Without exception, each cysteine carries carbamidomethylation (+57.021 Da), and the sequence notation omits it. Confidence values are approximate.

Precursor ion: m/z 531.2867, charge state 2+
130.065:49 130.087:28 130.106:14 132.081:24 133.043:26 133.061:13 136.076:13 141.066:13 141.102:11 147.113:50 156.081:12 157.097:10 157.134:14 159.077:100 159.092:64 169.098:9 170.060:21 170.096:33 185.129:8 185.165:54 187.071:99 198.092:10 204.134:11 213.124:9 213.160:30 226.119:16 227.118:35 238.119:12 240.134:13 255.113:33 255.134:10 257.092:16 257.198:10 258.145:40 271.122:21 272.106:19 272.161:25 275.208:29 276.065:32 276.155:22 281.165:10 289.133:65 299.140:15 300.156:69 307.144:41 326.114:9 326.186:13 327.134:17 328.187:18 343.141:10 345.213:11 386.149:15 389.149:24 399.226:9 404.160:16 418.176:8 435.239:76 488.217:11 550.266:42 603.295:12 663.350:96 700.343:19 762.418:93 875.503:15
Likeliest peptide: DAIVLDCKK
Confidence: 99%
Formula: C45H80N12O15S
Calculated mass: 1060.5587 Da
Error: +0.2 ppm
Share of listed intensity explained: 59%
Bonds covered: 7 of 8
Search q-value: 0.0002
Source protein: Complement component 4 binding protein alpha (C4BPA, A0A3Q2HVB6)
Position in protein: 379-387
Taxon: Equus caballus
Ion assignments: 147.113 [y1]; 275.208 [y2]; 435.239 [y3]; 550.266 [y4]; 663.350 [y5]; 762.418 [y6]; 875.503 [y7]; 187.071 [b2]; 300.156 [b3]; 399.226 [b4]; 130.087 [y1-NH3]; 257.198 [y2-H2O]; 159.077 [a2]; 272.161 [a3]; 157.134 [int AI-CO]; 185.129 [int AI]; 185.165 [int IV-CO]; 213.160 [int IV]; 276.065 [int DC]; 289.133 [int CK]; 328.187 [int VLD]; 389.149 [int LDC]; 404.160 [int DCK]; 488.217 [int VLDC]; 133.043 [imm. C(cam)]

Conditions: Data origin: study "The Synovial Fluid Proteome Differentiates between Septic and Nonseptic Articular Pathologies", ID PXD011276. The sample comes from Equus caballus. Experimental condition: material: synovial fluid; health: healthy; collection: post mortem, abattoir; extract: ProteoMiner low-abundance protein enrichment, on-bead tryptic digest. Proteolysis was carried out with trypsin. Source instrument: Q Exactive.